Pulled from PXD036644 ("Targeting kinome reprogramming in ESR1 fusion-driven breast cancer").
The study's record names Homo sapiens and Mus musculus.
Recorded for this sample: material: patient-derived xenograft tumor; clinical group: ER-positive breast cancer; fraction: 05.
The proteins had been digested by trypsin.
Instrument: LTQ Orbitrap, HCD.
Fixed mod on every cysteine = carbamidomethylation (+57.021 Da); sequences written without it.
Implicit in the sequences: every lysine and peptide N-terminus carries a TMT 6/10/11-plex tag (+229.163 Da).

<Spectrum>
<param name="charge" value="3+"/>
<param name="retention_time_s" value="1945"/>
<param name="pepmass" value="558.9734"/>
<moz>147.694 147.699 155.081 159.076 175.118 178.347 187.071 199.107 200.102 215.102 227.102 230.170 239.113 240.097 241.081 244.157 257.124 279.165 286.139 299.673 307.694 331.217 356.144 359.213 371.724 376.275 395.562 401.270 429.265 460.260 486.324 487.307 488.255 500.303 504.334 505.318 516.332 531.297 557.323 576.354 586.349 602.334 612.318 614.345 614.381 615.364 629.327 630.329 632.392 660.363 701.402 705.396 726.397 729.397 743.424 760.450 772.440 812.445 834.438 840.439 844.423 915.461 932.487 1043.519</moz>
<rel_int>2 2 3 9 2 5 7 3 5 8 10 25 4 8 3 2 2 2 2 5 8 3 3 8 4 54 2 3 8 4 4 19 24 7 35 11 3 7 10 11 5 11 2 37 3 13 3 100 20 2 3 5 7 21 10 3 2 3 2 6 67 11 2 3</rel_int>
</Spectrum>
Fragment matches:
b(4)	630.329
b(6)	844.423
y(1)	376.275
y(2)	504.334
tag ion	230.170
b(2)	488.255
b(5)	729.397
y(3)	632.392
y(2)-NH3	487.307
y(3)-NH3	615.364
a(4)	602.334
b(7)	915.461
y(4)-NH3	743.424
internal DA-CO	159.076
internal VD	215.102
b(1)	359.213
a(3)	531.297
internal DA	187.071
internal AQ	200.102
y(2)-H2O	486.324
a(2)	460.260
y(4)	760.450
a(5)	701.402
b(8)	1043.519
y(3)-H2O	614.381
a(1)	331.217
y(2)-NH3^2	244.157
internal QQ	257.124
b(4)-H2O	612.318
internal AVD	286.139
Possible sequences:
#1 EEAAVDAQQQK [0.99]
Formula: C65[13C]8H121N17[15N]2O25
Theoretical neutral mass: 1673.8990 Da
Mass error: -0.4 ppm
Bond coverage: 9 of 10
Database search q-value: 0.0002